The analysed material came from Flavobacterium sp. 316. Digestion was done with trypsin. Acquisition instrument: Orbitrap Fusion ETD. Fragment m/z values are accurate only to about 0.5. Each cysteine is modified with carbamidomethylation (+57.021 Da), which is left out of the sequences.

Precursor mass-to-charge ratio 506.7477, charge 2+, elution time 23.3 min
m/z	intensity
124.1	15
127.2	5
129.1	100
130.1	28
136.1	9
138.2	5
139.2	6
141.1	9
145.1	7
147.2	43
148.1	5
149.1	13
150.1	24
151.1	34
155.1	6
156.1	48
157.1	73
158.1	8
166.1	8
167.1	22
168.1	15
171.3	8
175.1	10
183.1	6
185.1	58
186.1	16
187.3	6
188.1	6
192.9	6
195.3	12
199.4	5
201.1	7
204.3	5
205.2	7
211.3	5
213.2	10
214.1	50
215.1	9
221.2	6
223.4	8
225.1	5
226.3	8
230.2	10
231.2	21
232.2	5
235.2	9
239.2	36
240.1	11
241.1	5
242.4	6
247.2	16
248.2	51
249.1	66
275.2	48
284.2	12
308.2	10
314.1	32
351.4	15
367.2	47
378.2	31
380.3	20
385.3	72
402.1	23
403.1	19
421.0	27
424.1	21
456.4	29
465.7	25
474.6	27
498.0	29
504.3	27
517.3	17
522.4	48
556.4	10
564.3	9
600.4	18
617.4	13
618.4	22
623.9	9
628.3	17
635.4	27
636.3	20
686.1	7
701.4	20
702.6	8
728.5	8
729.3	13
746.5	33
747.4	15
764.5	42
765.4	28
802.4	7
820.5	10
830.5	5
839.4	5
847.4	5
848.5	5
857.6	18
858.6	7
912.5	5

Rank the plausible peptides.
TM(+15.99)EIHHTK, probability 99%

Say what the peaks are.
129.1: y1-H2O | 385.3: y3 | 249.1: b2 | 248.2: y2 | 522.4: y4 | 147.2: y1 | 764.5: y6 | 378.2: b3 | 498.0: parent-H2O++ | 456.4: y7++ | 504.3: y4-H2O | 635.4: y5 | 618.4: y5-NH3 | 231.2: y2-NH3 or b2-H2O | 628.3: b5 | 617.4: y5-H2O | 230.2: y2-H2O | 221.2: a2 | 848.5: b7-H2O

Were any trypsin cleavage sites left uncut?
The peptide contains none.

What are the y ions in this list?
y1, y2, y3, y4, y5, y6 and y7.

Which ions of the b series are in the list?
b2, b3 and b5.